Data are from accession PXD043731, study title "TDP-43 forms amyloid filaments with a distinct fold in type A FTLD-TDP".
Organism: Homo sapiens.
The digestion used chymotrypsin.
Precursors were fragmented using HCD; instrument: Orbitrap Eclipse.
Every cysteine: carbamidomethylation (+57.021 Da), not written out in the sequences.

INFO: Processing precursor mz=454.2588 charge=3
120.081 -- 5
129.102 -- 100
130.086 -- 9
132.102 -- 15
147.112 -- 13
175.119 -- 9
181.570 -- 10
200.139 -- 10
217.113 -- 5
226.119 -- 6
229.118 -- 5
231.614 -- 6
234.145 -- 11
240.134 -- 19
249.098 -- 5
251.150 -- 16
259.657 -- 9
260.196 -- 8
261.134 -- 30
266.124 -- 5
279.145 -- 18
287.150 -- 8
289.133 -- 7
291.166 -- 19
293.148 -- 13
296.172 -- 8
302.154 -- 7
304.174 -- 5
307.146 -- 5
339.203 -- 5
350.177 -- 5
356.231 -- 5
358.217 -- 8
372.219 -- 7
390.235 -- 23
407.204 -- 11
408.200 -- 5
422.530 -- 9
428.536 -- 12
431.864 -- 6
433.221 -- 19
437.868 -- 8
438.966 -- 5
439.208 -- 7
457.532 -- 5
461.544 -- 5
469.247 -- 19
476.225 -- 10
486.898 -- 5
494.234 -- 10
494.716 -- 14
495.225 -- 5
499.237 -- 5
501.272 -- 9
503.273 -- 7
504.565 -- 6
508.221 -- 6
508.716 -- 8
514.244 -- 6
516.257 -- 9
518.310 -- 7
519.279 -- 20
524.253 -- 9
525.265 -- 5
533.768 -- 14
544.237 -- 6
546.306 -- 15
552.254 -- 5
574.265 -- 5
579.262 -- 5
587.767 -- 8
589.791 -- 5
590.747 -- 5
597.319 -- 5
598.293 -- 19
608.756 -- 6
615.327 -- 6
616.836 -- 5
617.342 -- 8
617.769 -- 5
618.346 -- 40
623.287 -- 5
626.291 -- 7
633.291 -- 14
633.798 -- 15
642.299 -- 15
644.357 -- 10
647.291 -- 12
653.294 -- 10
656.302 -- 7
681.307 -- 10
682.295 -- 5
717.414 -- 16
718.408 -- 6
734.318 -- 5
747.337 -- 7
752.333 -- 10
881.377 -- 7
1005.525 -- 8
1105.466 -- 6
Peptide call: KNICKVVEVGSK [0.99]
Modified residues: only the fixed ones | Share of listed intensity explained: 32% | Bond coverage: 10 of 11 | Species: Homo sapiens | Precursor neutral mass: 1359.755 Da | Cleavage: one end was not made by the enzyme | Order taken from the database: N2-I3
Fragment annotation:
y1: 147.112
y2: 234.145
y3: 291.166
y4: 390.235
y5: 519.279
y6: 618.346
y7: 717.414
y9: 1005.525
y9++: 503.273
y11++: 616.836
b3: 356.231
b4: 516.257
b5: 644.357
b6++: 372.219
y1-H2O: 129.102
y1-NH3: 130.086
y5-H2O: 501.272
b2-NH3: 226.119
b3-NH3: 339.203
b4-NH3: 499.237